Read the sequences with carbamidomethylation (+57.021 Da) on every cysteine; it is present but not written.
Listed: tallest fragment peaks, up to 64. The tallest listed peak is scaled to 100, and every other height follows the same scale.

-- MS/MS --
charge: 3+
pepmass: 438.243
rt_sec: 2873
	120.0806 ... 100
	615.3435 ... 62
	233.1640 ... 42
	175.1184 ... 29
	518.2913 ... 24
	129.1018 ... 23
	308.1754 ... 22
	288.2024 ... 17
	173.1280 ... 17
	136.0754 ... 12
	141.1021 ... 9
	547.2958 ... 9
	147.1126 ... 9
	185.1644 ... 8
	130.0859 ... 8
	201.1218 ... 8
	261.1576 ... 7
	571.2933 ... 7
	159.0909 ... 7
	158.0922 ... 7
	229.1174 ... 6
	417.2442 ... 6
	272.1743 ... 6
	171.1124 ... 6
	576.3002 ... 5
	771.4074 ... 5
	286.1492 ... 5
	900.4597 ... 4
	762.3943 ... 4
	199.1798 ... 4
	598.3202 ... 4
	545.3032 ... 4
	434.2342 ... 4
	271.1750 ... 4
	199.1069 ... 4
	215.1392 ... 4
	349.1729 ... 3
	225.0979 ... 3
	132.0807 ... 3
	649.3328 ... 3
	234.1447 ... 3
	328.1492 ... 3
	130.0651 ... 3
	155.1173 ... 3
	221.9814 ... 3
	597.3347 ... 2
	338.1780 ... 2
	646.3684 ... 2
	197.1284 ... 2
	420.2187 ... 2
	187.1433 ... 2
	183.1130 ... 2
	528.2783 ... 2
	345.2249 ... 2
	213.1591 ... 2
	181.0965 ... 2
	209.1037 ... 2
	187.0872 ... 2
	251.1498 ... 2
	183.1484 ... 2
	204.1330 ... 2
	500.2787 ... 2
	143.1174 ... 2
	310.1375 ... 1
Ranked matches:
1. VLSLESLHASTR 0.90
Mods: none; Molecular formula: C56H97N17O19; Theoretical neutral mass: 1311.7147 Da; Matched intensity: 13%; Bonds covered: 5 of 11; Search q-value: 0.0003; Source protein: Intermembrane lipid transfer protein VPS13B (Vps13b, Q80TY5); Position in protein: 1889-1900
What each peak is: 175.12 (y1) | 185.16 (a2) | 571.29 (y5) | 158.09 (y1-NH3) | 771.41 (y7) | 286.15 (y5^2) | 598.32 (y11-H2O^2) | 434.23 (y4) | 213.16 (b2)

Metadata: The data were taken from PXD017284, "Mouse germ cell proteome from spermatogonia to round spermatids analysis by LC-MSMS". The sample analysed here came from Mus musculus. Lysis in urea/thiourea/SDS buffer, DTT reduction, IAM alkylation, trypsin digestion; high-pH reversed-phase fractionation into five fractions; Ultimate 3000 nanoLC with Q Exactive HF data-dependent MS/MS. Sample details: material: male germ cells; fraction: fraction 4. The sample was digested using trypsin. Spectra were recorded on Q Exactive HF using HCD fragmentation.